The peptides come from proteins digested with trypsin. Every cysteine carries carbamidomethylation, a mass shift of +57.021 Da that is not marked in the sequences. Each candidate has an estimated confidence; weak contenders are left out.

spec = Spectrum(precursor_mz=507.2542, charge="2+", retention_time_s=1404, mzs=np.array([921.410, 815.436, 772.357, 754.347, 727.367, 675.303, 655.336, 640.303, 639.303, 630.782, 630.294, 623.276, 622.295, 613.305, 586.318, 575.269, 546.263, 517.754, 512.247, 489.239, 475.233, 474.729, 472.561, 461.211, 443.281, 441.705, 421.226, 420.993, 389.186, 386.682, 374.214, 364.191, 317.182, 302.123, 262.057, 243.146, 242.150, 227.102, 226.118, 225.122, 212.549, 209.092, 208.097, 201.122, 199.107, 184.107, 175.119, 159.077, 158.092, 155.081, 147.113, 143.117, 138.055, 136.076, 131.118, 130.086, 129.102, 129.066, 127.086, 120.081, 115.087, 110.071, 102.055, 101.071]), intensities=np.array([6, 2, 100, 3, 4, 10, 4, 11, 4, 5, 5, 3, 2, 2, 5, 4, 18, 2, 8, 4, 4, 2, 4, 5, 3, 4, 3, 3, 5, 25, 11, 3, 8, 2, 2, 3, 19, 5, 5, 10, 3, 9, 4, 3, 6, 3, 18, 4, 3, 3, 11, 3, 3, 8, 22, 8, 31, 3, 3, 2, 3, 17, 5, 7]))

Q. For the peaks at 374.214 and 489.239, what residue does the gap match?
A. Observed difference: 115.025. Matching residue: aspartate (D). Residue mass: 115.027.

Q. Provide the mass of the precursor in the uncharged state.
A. 1012.494 Da, calculated as (m/z − 1.00728) × 2.

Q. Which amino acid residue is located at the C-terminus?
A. Arginine (R).

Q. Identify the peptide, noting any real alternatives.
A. IQPEGDAQR (confidence 99%)

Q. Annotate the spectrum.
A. 101.071: immonium Q, 102.055: immonium E, 158.092: y1-17, 175.119: y1, 199.107: int(PE-28), 209.092: int(PE-18), 225.122: b2-17, 226.118: int(QP), 227.102: int(PE), 242.150: b2, 374.214: y3, 386.682: y7^2+, 441.705: y8-18^2+, 489.239: y4, 546.263: y5, 675.303: y6, 754.347: y7-18, 772.357: y7

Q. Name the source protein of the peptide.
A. Complex I assembly factor TIMMDC1, mitochondrial (Timmdc1, Q8BUY5), residues 257 to 265.